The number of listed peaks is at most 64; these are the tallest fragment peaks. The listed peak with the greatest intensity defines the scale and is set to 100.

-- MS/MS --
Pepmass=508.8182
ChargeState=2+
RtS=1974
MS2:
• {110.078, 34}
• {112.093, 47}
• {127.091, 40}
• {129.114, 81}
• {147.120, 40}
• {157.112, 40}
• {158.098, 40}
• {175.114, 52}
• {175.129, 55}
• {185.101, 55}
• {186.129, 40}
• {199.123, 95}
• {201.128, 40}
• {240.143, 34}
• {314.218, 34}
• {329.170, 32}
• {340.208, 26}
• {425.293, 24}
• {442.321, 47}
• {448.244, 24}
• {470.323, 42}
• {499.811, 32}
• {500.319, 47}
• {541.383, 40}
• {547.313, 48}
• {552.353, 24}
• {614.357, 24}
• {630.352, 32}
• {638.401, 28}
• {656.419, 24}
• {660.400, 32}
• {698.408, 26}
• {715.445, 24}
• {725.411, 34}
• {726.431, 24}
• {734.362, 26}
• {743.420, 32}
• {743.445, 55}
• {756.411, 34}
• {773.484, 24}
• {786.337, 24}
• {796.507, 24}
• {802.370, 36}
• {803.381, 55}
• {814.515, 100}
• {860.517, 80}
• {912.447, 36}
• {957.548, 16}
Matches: {"RSLIVSSVR": "99%"}
Modifications: none; Theoretical neutral mass: 1015.6138 Da; Precursor error: +7.9 ppm; Share of listed intensity explained: 25%; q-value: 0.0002; Protein: Lysine--tRNA ligase (lysS, P56126); Organism: Helicobacter pylori; Precursor neutral mass: 1015.622 Da; Order not fixed by the main ion series: V8-R9
What each peak is: 129.11 a1 | 448.24 y4 | 499.81 precursor-H2O^2 | 547.31 y5 | 552.35 b5-NH3 | 638.40 b6-H2O | 656.42 b6 | 660.40 y6 | 715.45 a7 | 743.45 b7 | 773.48 y7 | 860.52 y8

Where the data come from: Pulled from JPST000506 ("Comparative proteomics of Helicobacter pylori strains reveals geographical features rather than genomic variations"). Sample details: organism: Helicobacter pylori. The digestion used trypsin.